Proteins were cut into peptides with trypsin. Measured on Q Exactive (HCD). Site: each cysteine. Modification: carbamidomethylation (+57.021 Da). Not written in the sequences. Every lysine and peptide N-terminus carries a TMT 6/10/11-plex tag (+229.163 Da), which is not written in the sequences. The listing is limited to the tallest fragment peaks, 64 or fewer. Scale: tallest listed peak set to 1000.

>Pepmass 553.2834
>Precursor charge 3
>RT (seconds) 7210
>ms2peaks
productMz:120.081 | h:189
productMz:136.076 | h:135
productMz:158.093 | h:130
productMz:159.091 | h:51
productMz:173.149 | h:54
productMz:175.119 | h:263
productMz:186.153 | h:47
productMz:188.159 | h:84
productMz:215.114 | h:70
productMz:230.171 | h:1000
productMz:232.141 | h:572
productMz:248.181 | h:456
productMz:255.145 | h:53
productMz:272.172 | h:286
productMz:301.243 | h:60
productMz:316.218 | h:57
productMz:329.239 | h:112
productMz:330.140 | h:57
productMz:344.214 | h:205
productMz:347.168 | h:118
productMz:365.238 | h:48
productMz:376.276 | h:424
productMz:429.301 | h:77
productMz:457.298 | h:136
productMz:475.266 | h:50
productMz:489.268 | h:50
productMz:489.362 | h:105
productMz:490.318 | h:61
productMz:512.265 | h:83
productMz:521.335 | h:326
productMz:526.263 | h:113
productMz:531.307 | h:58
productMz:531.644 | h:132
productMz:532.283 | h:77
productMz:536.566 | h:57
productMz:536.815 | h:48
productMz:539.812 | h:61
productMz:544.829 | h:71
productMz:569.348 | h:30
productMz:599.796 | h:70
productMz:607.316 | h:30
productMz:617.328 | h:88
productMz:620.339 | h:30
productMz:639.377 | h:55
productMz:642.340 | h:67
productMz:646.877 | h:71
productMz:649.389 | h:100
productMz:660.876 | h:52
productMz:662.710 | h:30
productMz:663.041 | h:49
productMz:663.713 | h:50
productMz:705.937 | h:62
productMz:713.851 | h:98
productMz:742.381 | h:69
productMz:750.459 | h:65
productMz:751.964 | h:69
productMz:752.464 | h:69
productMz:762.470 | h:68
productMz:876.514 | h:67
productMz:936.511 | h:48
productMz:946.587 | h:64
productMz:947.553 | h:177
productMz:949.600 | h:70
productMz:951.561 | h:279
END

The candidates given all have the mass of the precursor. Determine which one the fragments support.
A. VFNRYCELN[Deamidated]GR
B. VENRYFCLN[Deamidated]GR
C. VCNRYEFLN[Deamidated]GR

Candidate C, VCNRYEFLN[Deamidated]GR. Matched b and y ions: 6 for A, 6 for B and 9 for C.

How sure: 99%
Matched peaks: 175.12 y1 +R; 232.14 y2 +G; 347.17 y3 +N[Deamidated]; 607.32 y5 +FL; 329.24 b1 +V; 489.27 b2 +C; 526.26 b6++; 599.80 b7++ +F; 713.85 b9++ +LN[Deamidated]; 158.09 y1-NH3; 215.11 y2-NH3; 330.14 y3-NH3; 742.38 b4-NH3; 301.24 a1; 120.08 immonium F; 136.08 immonium Y; 230.17 intact tag